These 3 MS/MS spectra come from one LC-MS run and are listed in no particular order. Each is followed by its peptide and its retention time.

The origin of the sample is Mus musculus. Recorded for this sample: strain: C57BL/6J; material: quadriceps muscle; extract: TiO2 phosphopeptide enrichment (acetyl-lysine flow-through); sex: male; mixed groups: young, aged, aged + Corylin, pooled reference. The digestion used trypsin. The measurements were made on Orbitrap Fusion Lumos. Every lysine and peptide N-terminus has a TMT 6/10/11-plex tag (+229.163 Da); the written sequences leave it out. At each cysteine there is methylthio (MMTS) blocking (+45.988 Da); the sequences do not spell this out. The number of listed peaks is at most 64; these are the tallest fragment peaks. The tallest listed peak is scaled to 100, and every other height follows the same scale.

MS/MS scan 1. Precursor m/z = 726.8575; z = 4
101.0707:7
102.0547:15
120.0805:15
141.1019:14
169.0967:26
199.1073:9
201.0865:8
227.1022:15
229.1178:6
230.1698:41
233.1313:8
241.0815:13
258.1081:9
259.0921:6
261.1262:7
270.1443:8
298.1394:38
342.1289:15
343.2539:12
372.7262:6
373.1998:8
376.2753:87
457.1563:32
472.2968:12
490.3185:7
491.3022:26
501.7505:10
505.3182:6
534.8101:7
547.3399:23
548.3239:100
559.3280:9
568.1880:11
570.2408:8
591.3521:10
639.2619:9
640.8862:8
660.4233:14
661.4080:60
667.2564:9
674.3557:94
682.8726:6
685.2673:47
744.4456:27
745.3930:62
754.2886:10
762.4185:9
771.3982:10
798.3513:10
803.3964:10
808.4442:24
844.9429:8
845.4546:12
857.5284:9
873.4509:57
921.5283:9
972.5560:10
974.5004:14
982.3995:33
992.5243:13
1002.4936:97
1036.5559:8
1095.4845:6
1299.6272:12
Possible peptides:
1) IESDAQEPAEPEDDLDIM(+15.99)LGN(+0.98)K (almost certain)
Marked peaks: imm Q 101.0707, imm E 102.0547, int PA-CO 141.1019, int PA 169.0967, int EP-CO 199.1073, int AE 201.0865, int EP 227.1022, int DL 229.1178, whole tag 230.1698, int IM(+15.99)-CO 233.1313, int QE 258.1081, int IM(+15.99) 261.1262, int EPA 298.1394, int PED 342.1289, b1 343.2539, y1 376.2753, int PEDD 457.1563, b2 472.2968, y2 491.3022, y3 548.3239, b3 559.3280, int PEDDL 570.2408, int PAEPED 639.2619, y4 661.4080, b4 674.3557, int PEDDLD 685.2673, y5-CH4SO 744.4456, b5 745.3930, y12-CH4SO²⁺ 771.3982, y12²⁺ 803.3964, y5 808.4442, a6 845.4546, y6-CH4SO 857.5284, b6 873.4509, y6 921.5283, y7-CH4SO 972.5560, a7 974.5004, b7 1002.4936, y7 1036.5559, b10 1299.6272
RT (min): 62.9

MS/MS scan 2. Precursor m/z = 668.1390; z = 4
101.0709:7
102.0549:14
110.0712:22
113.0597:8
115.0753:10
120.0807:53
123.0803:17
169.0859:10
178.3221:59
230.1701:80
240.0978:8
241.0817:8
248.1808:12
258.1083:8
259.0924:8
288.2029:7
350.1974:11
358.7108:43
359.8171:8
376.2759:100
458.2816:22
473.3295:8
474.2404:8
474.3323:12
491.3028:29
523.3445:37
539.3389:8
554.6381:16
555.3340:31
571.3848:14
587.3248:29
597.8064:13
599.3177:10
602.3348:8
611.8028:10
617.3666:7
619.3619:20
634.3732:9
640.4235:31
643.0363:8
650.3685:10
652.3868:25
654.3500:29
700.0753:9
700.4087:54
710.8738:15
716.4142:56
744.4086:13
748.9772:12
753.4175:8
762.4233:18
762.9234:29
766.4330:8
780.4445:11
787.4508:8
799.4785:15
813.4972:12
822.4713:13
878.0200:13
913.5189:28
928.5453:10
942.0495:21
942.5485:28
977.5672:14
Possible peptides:
1) DQLIVDLLKEEQAPQN(+0.98)K (almost certain)
Marked peaks: imm Q 101.0709, imm E 102.0549, whole tag 230.1701, y4-NH3²⁺ 350.1974, y4²⁺ 358.7108, y1 376.2759, y2 491.3028, y3-NH3 602.3348, y3 619.3619, y4 716.4142, int KEEQ 744.4086, b9²⁺ 748.9772, y5 787.4508, b10²⁺ 813.4972, y10²⁺ 822.4713, b11²⁺ 878.0200, b6 913.5189, b12²⁺ 942.0495, b12²⁺ 13C 942.5485, b13²⁺ 977.5672
RT (min): 72.5

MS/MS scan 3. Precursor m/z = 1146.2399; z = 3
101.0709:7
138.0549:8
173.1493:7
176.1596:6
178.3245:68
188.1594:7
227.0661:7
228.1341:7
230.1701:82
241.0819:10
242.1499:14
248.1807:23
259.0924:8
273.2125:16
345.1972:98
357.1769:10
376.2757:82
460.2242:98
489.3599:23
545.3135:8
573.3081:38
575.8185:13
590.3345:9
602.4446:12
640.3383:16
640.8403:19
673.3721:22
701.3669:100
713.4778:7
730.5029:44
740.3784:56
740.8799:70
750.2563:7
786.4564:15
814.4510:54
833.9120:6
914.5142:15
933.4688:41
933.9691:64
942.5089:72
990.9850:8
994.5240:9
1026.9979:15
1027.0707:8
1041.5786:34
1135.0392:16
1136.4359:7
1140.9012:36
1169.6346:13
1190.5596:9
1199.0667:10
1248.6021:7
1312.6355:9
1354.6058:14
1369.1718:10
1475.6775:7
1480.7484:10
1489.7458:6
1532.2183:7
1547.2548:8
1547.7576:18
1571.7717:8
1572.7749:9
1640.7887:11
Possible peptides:
1) N(+0.98)DLQLQVQSEADSLADAEERCDQLIK (almost certain)
Marked peaks: imm Q 101.0709, int QV 228.1341, whole tag 230.1701, int EE-H2O 241.0819, int LQ 242.1499, int EE 259.0924, b1 345.1972, int DLQ 357.1769, y1 376.2757, b2 460.2242, y2 489.3599, a3 545.3135, b3 573.3081, y7²⁺ 575.8185, y3 602.4446, y8²⁺ 640.3383, y8²⁺ 13C 640.8403, a4 673.3721, b4 701.3669, y4-NH3 713.4778, y4 730.5029, y10²⁺ 740.3784, y10²⁺ 13C 740.8799, a5 786.4564, b5 814.4510, a6 914.5142, y14²⁺ 933.4688, y14²⁺ 13C 933.9691, b6 942.5089, y15²⁺ 990.9850, y6 994.5240, b7 1041.5786, b8 1169.6346, b12 1571.7717, b12 13C 1572.7749, b13-H2O 1640.7887
RT (min): 81.6